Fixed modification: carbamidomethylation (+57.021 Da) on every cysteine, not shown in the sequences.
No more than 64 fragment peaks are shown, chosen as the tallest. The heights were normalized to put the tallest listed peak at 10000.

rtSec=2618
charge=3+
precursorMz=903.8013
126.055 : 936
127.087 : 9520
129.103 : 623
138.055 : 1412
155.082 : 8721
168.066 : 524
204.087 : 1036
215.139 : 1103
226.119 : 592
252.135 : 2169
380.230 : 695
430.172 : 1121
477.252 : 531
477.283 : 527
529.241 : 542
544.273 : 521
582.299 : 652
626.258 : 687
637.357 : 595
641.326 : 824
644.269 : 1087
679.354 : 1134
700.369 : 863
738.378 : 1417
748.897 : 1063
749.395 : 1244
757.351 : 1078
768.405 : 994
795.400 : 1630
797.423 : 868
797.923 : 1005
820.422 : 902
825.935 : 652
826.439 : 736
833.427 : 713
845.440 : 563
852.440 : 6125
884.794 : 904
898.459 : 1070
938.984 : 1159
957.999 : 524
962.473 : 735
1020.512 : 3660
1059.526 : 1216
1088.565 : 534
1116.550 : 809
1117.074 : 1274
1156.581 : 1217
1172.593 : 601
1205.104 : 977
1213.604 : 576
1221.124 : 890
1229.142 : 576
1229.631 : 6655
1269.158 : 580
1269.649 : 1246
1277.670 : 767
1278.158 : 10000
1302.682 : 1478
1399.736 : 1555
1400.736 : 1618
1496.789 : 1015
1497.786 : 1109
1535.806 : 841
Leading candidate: GPPPQGGNKPQ[Deamidated]GPPPPGKPQGPPPQGDK
Confidence: confident
Other candidates: none close
PTMs: deamidation on Q11
Monoisotopic mass: 2708.3671 Da
Error: +5.5 ppm
Intensity explained: 80%
Fragment annotation:
127.09  a2
129.10  y1-H2O
155.08  b2
226.12  internal PQ
252.14  b3
380.23  internal PPGK
477.28  internal PPPGK
544.27  y5
582.30  internal PQGGNK
641.33  y6
700.37  y14++
738.38  y7
748.90  y15++
749.40  y15++ iso1
795.40  y8
797.42  y16++
797.92  y16++ iso1
825.94  y17++
826.44  y17++ iso1
833.43  b9
845.44  b18++
852.44  y26+++
884.79  y27+++
938.98  y19++
958.00  b20++
1020.51  y10
1059.53  b11
1088.57  y22++
1116.55  b12
1117.07  y23++
1172.59  y24-NH3++
1213.60  b13
1221.12  y25-NH3++
1229.63  y25++
1269.16  y26-H2O++
1269.65  y26-NH3++
1278.16  y26++
1302.68  y13
1399.74  y14
1400.74  y14 iso1
1496.79  y15
1497.79  y15 iso1

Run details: Species: Homo sapiens. Sample conditions: material: stimulated saliva; extract: LysC and trypsin digest; method: nano-LC C18 reversed phase, Q Exactive HF, top12 DDA HCD. The fragments were produced by HCD.